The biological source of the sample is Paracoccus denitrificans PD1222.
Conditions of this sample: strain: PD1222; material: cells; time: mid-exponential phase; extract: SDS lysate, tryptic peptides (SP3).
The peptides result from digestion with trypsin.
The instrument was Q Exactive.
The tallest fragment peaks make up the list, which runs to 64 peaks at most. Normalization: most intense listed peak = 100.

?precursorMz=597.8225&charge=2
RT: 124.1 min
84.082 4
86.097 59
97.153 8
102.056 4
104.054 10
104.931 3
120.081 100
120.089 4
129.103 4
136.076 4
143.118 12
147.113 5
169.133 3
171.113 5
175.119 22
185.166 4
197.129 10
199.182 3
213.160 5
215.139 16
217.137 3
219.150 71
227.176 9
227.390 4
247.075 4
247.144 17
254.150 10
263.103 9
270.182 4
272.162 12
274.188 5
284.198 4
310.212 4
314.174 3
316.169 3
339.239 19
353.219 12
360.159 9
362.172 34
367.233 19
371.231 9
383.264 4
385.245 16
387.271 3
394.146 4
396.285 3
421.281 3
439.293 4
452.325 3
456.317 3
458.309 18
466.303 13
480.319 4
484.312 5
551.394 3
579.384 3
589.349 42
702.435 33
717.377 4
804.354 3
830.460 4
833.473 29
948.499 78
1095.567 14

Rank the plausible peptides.
- VFDMLMALVR (99%)

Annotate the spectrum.
y1 = 175.119, y2 = 274.188, y3 = 387.271, y4 = 458.309, y5 = 589.349, y6 = 702.435, y7 = 833.473, y8 = 948.499, y9 = 1095.567, b2 = 247.144, b3 = 362.172, a2 = 219.150, LV-CO internal = 185.166, LV internal = 213.160, DM internal = 247.075, FD internal = 263.103, ALV internal = 284.198, LMA internal = 316.169, DML internal = 360.159, FDM internal = 394.146, imm(L/I) = 86.097, imm(M) = 104.054, imm(F) = 120.081

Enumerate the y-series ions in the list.
y1, y2, y3, y4, y5, y6, y7, y8 and y9.

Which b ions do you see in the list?
b2 and b3.

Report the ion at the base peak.
What appears at m/z 120.081 is imm(F), namely the immonium ion of phenylalanine.

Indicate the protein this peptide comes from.
ABC transporter related protein (Pden_1839, A1B342), residues 184 to 193.